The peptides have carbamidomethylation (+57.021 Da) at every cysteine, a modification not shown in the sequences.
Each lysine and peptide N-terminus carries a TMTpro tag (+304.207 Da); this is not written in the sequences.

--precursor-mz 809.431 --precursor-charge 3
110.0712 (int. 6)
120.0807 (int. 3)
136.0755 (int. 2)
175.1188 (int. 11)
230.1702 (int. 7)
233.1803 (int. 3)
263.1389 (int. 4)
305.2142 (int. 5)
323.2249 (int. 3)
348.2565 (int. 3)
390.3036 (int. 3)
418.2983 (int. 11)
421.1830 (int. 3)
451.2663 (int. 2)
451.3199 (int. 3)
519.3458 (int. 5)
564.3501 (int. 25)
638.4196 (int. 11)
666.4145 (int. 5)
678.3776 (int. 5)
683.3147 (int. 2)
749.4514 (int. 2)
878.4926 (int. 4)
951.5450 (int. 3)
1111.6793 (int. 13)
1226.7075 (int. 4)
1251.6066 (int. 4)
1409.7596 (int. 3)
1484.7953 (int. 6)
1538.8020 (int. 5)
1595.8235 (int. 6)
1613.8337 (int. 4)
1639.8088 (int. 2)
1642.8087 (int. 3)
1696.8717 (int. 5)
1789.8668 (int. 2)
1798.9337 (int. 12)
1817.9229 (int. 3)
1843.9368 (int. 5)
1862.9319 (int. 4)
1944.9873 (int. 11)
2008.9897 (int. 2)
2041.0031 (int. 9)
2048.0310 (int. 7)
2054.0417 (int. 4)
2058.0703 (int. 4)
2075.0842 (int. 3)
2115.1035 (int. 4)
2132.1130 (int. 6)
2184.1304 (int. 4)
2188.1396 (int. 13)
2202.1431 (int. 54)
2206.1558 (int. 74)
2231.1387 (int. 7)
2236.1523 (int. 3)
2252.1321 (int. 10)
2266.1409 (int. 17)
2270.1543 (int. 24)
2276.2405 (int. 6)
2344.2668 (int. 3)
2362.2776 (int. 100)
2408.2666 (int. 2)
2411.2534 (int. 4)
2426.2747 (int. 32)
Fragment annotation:
120.0807 Imm-F
136.0755 Imm-Y
175.1188 y1
305.2142 tag ion
390.3036 a1
418.2983 b1
451.2663 y3
519.3458 b2
564.3501 y4
638.4196 a3
666.4145 b3
678.3776 y8(2+)
749.4514 b4-64
878.4926 b5-64
1111.6793 y6
1226.7075 y7
1251.6066 b8-64
1484.7953 y9
1595.8235 y10-18
1613.8337 y10
1696.8717 y11-64
1798.9337 b10-64
1843.9368 y12-64
1862.9319 b10
1944.9873 y13-64
2008.9897 y13
2075.0842 b12-64
2426.2747 precursor
Assignment: LTFM[Oxidation]EEEDKDLYIR
Certainty: 0.99
Mods: oxidation on M4
Formula: C96[13C]14H174N20[15N]4O34S
Share of listed intensity explained: 33%
Bonds covered: 11 of 13
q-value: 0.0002
Residues whose order the peaks leave open: K9-D10, Y12-I13

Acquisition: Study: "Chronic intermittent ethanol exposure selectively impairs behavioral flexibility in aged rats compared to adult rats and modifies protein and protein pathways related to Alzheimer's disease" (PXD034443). Organism: Rattus norvegicus. Recorded for this sample: material: hippocampus; time: young adult (8 weeks old at start); tmt mix: ethanol gavage and water gavage rats; fraction: 22. Protease for the digest: trypsin. Instrument: Q Exactive HF.